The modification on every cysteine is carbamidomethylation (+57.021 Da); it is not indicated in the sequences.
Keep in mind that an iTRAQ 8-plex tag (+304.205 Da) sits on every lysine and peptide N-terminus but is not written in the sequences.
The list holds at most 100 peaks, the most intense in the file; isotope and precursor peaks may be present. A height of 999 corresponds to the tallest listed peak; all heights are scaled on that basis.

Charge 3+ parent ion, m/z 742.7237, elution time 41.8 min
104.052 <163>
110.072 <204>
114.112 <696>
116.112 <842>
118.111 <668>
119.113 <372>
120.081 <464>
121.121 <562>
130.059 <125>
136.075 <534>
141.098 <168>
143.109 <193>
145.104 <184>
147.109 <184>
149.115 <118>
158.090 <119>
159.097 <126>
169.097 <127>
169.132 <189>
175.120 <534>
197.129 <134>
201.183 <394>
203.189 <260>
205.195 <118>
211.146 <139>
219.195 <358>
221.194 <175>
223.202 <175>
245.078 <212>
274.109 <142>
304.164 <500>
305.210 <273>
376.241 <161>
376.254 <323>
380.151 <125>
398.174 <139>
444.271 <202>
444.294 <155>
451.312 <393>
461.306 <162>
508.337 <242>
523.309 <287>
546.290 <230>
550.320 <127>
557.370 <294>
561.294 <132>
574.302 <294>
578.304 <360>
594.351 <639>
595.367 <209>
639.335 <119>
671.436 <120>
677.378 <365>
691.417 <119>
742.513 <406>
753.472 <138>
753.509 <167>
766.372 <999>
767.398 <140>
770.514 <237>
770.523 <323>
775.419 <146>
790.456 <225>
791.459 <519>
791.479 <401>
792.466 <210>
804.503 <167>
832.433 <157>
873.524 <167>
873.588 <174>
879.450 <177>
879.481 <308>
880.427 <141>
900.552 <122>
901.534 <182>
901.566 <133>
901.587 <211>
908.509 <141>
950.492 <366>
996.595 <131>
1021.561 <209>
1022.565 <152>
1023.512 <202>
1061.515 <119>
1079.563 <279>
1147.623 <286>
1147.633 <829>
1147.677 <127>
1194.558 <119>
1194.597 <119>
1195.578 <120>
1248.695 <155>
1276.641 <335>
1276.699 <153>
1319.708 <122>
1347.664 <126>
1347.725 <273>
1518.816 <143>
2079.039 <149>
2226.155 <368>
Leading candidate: RLPVMMDEALGYLEER
How sure: 0.99
PTMs: only the fixed ones; Chemical formula: C90[13C]7H160N25[15N]O29S2; Error: +0.1 ppm; Explained intensity: 36%; Bonds covered: 11 of 15; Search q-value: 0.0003; Protein's organism: Felis catus; Measured neutral mass: 2225.149 Da
Fragment assignments: 104.052: M immonium, 114.112: reporter ion, 116.112: reporter ion, 118.111: reporter ion, 119.113: reporter ion, 121.121: reporter ion, 136.075: Y immonium, 158.090: y1-17, 175.120: y1, 304.164: y2, 461.306: b1, 546.290: y4, 557.370: b2-17, 766.372: y6, 770.523: b4, 832.433: b12-17^2+, 879.450: y7, 901.566: b5, 950.492: y8, 1061.515: y9-18, 1147.623: b7, 1194.558: y10, 1319.708: a9, 1347.725: b9, 2226.155: precursor

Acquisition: The sample was sourced from Felis catus. Conditions of this sample: time: 7 days post-infection. Enzyme used for proteolysis: trypsin. Mass spectrometer: TripleTOF 5600.